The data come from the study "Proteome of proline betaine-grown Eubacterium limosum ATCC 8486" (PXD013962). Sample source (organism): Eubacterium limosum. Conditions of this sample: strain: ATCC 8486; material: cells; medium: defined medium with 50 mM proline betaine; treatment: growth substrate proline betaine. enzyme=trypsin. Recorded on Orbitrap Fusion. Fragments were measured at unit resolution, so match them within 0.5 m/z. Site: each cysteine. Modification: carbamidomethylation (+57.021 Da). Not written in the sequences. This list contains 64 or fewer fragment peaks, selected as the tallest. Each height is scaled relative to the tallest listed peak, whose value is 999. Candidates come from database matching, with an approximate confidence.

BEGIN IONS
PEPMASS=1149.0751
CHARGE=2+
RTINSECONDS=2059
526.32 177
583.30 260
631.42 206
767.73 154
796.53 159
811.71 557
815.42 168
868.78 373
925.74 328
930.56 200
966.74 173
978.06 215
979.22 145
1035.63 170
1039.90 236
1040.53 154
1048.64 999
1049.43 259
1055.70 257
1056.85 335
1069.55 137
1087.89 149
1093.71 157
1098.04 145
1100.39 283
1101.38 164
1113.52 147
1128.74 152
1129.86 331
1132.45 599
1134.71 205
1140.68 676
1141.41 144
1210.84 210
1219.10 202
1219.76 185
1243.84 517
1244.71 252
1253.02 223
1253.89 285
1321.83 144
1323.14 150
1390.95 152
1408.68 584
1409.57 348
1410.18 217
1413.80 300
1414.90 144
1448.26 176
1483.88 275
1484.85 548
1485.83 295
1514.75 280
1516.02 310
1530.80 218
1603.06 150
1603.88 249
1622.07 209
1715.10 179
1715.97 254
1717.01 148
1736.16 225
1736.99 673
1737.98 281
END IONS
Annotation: no assignments
Possible sequences: unidentified
Neutral mass: 2296.136 Da